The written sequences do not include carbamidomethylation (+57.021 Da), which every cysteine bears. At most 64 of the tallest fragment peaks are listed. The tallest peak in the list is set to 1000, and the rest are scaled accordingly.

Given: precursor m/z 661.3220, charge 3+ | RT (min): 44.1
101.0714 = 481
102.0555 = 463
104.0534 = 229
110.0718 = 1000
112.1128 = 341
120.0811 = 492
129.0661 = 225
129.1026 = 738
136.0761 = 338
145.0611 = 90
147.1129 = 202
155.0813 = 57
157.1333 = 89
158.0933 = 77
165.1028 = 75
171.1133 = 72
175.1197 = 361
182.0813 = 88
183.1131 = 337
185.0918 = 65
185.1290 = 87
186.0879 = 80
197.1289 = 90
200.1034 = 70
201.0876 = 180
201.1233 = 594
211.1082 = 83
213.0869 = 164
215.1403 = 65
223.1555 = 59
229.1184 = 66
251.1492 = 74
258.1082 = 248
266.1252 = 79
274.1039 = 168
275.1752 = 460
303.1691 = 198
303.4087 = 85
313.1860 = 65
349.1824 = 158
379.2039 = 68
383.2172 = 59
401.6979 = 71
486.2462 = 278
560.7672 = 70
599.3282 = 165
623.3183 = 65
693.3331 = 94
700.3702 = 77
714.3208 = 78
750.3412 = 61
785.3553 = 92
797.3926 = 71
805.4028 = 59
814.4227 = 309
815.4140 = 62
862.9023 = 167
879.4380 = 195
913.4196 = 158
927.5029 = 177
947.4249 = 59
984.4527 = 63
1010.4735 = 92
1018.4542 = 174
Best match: FQTHAEAQAAINTLHSSR
Estimated confidence: probable, 90%
Mods: none
Formula: C84H132N28O28
Theoretical neutral mass: 1980.9766 Da
Cleavages seen: 11 of 17
Protein's organism: Felis catus
Observed mass: 1980.944 Da
Matched peaks:
101.0714 = 481 (Imm-Q)
102.0555 = 463 (Imm-E)
104.0534 = 229 (?)
110.0718 = 1000 (Imm-H)
112.1128 = 341 (?)
120.0811 = 492 (Imm-F)
129.0661 = 225 (?)
129.1026 = 738 (?)
136.0761 = 338 (?)
145.0611 = 90 (?)
147.1129 = 202 (?)
155.0813 = 57 (?)
157.1333 = 89 (?)
158.0933 = 77 (y1-NH3)
165.1028 = 75 (?)
171.1133 = 72 (?)
175.1197 = 361 (y1)
182.0813 = 88 (?)
183.1131 = 337 (?)
185.0918 = 65 (?)
185.1290 = 87 (?)
186.0879 = 80 (?)
197.1289 = 90 (?)
200.1034 = 70 (?)
201.0876 = 180 (?)
201.1233 = 594 (?)
211.1082 = 83 (?)
213.0869 = 164 (?)
215.1403 = 65 (?)
223.1555 = 59 (?)
229.1184 = 66 (?)
251.1492 = 74 (?)
258.1082 = 248 (?)
266.1252 = 79 (?)
274.1039 = 168 (?)
275.1752 = 460 (?)
303.1691 = 198 (?)
303.4087 = 85 (?)
313.1860 = 65 (?)
349.1824 = 158 (y3)
379.2039 = 68 (?)
383.2172 = 59 (?)
401.6979 = 71 (?)
486.2462 = 278 (y4)
560.7672 = 70 (?)
599.3282 = 165 (y5)
623.3183 = 65 (?)
693.3331 = 94 (?)
700.3702 = 77 (y6)
714.3208 = 78 (b6)
750.3412 = 61 (?)
785.3553 = 92 (b7)
797.3926 = 71 (y7-NH3)
805.4028 = 59 (?)
814.4227 = 309 (y7)
815.4140 = 62 (?)
862.9023 = 167 (?)
879.4380 = 195 (?)
913.4196 = 158 (b8)
927.5029 = 177 (y8)
947.4249 = 59 (?)
984.4527 = 63 (b9)
1010.4735 = 92 (?)
1018.4542 = 174 (?)
Likely also present: LAQMSVCSSLAR, 2+, precursor 661.83. Ions: b2 at 185.13 | b3 at 313.19 | y6 at 693.33 | y8 at 879.44 | y9 at 1010.47

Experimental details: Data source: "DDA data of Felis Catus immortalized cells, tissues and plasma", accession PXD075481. Sample source (organism): Felis catus. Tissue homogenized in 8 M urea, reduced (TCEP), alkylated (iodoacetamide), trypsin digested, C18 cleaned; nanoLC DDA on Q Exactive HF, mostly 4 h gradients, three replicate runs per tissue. Experimental condition: material: brain tissue; health: healthy. Digestion of the proteins employed trypsin. MS/MS on Q Exactive HF, fragmentation by HCD.